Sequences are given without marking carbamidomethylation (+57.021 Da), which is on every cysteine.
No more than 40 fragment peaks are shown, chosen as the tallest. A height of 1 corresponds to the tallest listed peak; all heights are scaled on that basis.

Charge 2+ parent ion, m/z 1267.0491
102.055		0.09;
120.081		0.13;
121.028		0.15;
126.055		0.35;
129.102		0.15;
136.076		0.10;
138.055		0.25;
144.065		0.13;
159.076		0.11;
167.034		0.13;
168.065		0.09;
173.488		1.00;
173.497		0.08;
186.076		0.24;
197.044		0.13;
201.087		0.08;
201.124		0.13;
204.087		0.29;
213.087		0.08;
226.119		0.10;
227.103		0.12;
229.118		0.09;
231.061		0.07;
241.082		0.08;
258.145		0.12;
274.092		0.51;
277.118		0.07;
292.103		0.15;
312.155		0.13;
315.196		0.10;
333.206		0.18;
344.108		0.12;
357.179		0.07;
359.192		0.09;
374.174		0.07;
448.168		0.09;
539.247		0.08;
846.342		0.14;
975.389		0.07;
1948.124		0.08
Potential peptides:
1. SAVTSSGDTPVDFFFEFCDYNK, highly likely
Modifications: only the fixed ones
Formula: C114H157N25O39S
Calculated monoisotopic mass: 2532.0791 Da
Error: +1.8 ppm
Matched intensity: 17%
Bond coverage: 6 of 21
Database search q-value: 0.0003
Protein: Fascin (FSCN1, Q16658)
Location: 439-460
Cleavage: one end was not made by the enzyme
Residues whose order the peaks leave open: S1-A2, S5-F15, F17-C18, D19-K22
Explained peaks: imm E = 102.055; imm F = 120.081; y1-H2O = 129.102; imm Y = 136.076; b2 = 159.076; b3 = 258.145; b4 = 359.192; y4 = 539.247; y6 = 846.342; y7 = 975.389

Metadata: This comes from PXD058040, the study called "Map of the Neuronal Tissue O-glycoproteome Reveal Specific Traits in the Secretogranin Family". The sample was sourced from Homo sapiens. Recorded for this sample: strain: SH-SY5Y; material: conditioned culture medium (secretome); genotype: wild type; medium: serum-free RPMI. The proteins were cleaved with trypsin. The spectra come from Orbitrap Fusion, and fragmentation was by HCD.